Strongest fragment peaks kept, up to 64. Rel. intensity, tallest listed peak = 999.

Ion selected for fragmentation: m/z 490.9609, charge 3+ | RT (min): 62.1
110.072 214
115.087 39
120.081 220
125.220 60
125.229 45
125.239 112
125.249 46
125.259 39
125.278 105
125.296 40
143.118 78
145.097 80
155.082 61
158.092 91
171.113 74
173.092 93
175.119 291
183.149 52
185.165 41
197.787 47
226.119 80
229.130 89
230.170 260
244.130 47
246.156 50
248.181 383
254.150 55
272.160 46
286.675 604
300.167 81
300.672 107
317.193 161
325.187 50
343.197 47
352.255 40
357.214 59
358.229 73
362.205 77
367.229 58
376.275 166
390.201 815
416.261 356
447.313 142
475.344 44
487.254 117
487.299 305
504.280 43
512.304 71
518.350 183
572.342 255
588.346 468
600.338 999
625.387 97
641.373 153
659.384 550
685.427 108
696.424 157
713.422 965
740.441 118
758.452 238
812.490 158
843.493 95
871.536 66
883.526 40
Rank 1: (+229.16)-C(+57.02)PILVATAVAAR (near certain)
Modified residues: a TMT 6/10/11-plex tag on the N-terminus and carbamidomethylation on C1; Formula: C62[13C]4H116N17[15N]O17S; Theoretical neutral mass: 1469.8591 Da; Precursor error: +1.2 ppm; Intensity explained: 69%; Backbone bonds with an ion: 11 of 11
Peak assignments: 143.12 -> int. VA-CO, 145.10 -> int. AT-CO, 155.08 -> int. AT-H2O, 158.09 -> y1-NH3, 171.11 -> int. VA, 173.09 -> int. AT, 175.12 -> y1, 226.12 -> int. ATA-H2O, 229.13 -> y2-NH3, 230.17 -> whole tag, 244.13 -> int. ATA, 246.16 -> y2, 254.15 -> int. VAT-H2O, 272.16 -> int. VAT, 300.17 -> y3-NH3, 317.19 -> y3, 343.20 -> int. VATA, 362.21 -> a1, 390.20 -> b1, 416.26 -> y4, 487.25 -> b2, 487.30 -> y5, 572.34 -> a3, 588.35 -> y6, 600.34 -> b3, 641.37 -> y7-H2O, 659.38 -> y7, 685.43 -> a4, 713.42 -> b4, 740.44 -> y8-H2O, 758.45 -> y8, 812.49 -> b5, 871.54 -> y9, 883.53 -> b6

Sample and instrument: The sample was sourced from Gadus morhua. Juvenile male Atlantic cod were injected with the Ppar agonists WY-14,643 or GW501516 at low and high dose, or with solvent control. Liver proteomics with TMT 10-plex labelling was used to study effects on lipid metabolism. Sample details: material: liver. Enzyme: trypsin. MS/MS on Q Exactive, fragmentation by HCD.